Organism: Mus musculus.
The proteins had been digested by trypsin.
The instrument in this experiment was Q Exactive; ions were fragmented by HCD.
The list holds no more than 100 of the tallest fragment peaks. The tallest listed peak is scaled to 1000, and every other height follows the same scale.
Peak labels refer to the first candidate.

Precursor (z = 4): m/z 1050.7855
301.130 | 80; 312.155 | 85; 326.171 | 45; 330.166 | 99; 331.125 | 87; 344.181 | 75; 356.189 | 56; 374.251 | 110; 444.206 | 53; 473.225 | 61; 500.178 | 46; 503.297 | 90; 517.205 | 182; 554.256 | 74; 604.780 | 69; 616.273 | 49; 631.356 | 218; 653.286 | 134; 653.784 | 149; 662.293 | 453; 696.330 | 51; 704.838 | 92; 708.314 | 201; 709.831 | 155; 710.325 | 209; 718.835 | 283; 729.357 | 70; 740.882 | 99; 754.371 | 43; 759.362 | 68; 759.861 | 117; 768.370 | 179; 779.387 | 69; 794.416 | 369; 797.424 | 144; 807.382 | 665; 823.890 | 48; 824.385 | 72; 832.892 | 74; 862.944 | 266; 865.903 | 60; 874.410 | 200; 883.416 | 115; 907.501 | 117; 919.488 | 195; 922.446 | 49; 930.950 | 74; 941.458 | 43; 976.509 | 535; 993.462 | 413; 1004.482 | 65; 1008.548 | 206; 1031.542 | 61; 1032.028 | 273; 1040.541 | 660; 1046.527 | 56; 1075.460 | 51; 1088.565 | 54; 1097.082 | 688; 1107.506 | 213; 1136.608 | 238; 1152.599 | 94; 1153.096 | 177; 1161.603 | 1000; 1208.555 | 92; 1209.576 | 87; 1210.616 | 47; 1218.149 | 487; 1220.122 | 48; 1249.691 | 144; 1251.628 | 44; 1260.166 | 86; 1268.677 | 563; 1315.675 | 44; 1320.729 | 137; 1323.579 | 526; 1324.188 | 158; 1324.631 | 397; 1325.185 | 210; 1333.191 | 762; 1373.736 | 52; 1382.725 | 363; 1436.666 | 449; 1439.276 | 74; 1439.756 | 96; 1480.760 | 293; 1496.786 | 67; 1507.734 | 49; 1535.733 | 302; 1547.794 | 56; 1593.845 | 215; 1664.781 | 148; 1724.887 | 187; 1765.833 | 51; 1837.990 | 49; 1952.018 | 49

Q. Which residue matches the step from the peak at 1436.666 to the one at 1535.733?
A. Observed difference: 99.067. Matching residue: valine (V). Residue mass: 99.068.

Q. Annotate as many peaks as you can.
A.
374.251 → y3
503.297 → y4
631.356 → y6
794.416 → y7
907.501 → y8
1008.548 → y9
1136.608 → y10
1249.691 → y11
1320.729 → y12
1480.760 → y13
740.882 → y13(2+)
1593.845 → y14
797.424 → y14(2+)
1724.887 → y15
862.944 → y15(2+)
919.488 → y16(2+)
1952.018 → y17
976.509 → y17(2+)
1040.541 → y18(2+)
1097.082 → y19(2+)
1161.603 → y20(2+)
1218.149 → y21(2+)
1268.677 → y22(2+)
1333.191 → y23(2+)
1382.725 → y24(2+)
1439.276 → y25(2+)
1496.786 → y26(2+)
708.314 → b6
807.382 → b7
993.462 → b8
1107.506 → b9
554.256 → b9(2+)
1208.555 → b10
604.780 → b10(2+)
1323.579 → b11
662.293 → b11(2+)
1436.666 → b12
718.835 → b12(2+)
1535.733 → b13
768.370 → b13(2+)
1664.781 → b14
832.892 → b14(2+)
1765.833 → b15
883.416 → b15(2+)
1004.482 → b17(2+)
1031.542 → y18-H2O(2+)
1032.028 → y18-NH3(2+)
1088.565 → y19-NH3(2+)
1152.599 → y20-H2O(2+)
1153.096 → y20-NH3(2+)
1260.166 → y22-NH3(2+)
1324.188 → y23-H2O(2+)
653.286 → b11-H2O(2+)
653.784 → b11-NH3(2+)
709.831 → b12-H2O(2+)
710.325 → b12-NH3(2+)
759.362 → b13-H2O(2+)
759.861 → b13-NH3(2+)
823.890 → b14-H2O(2+)
824.385 → b14-NH3(2+)
874.410 → b15-H2O(2+)
930.950 → b16-H2O(2+)
779.387 → a7
1507.734 → a13
1046.527 → precursor-NH3(4+)
301.130 → int. WN
312.155 → int. TDL-H2O
326.171 → int. ETL-H2O
330.166 → int. TDL
331.125 → int. NTD
344.181 → int. ETL
444.206 → int. NTDL
473.225 → int. ETLE
517.205 → int. WNTD

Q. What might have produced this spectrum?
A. TFDRGMVWNTDLVETLELQNLMLC[Carbamidomethyl]ALQTIYGAEARK, 0.90

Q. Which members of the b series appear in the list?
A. b6, b7, b8, b9, b10, b11, b12, b13, b14, b15 and b17.

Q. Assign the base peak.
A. mz=1161.603; ion=y20(2+); description=the last 20 residues (ELQNLMLCALQTIYGAEARK), charge 2+

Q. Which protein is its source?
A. Succinate dehydrogenase [ubiquinone] flavoprotein subunit, mitochondrial (Sdha, Q8K2B3), residues 551 to 586.

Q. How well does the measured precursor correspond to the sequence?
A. Against the calculated m/z of 1050.7786, the error is +6.6 ppm.